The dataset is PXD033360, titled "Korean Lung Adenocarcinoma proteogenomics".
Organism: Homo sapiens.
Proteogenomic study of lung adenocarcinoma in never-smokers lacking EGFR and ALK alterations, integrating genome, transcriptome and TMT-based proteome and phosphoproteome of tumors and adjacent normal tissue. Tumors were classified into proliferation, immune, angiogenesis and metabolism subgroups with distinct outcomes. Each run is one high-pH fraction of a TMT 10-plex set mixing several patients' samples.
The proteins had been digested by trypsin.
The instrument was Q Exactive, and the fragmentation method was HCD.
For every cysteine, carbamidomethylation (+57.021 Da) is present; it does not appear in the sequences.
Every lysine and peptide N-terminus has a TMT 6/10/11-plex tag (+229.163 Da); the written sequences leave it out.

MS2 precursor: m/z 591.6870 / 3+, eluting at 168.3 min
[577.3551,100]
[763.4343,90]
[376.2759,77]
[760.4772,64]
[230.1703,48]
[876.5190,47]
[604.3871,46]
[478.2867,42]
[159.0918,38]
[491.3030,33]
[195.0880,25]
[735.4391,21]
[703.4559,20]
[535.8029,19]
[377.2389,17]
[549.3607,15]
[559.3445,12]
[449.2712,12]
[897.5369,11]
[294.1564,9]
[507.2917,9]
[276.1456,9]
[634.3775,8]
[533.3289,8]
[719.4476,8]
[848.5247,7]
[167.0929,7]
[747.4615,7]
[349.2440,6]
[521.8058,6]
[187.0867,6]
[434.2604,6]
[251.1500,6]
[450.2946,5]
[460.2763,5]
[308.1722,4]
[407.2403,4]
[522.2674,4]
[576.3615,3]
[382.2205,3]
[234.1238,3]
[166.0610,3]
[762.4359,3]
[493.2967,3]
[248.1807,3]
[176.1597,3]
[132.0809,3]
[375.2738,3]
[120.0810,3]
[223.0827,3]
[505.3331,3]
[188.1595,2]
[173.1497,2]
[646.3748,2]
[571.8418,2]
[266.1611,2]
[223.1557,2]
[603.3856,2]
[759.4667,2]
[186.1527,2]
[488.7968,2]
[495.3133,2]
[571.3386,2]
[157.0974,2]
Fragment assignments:
mz,ion
376.28,y1
491.30,y2
604.39,y3
703.46,y4
760.48,y5
897.54,y6
449.27,y6^2+
377.24,b1
478.29,b2
577.36,b3
763.43,b4
876.52,b5
507.29,b6^2+
535.80,b7^2+
460.28,b2-18
559.34,b3-18
349.24,a1
450.29,a2
549.36,a3
735.44,a4
848.52,a5
157.10,internal-GV
167.09,internal-HG-28
195.09,internal-HG
223.16,internal-LH-28
251.15,internal-LH
294.16,internal-HGV
308.17,internal-LHG
407.24,internal-LHGV
120.08,immonium F
159.09,immonium W
230.17,intact tag
Peptide call: FTVWLHGVLDK - firm
PTMs: only the fixed ones; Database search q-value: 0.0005; Protein match: Zinc finger CCCH domain-containing protein 14 (ZC3H14, Q6PJT7); Protein's organism: Homo sapiens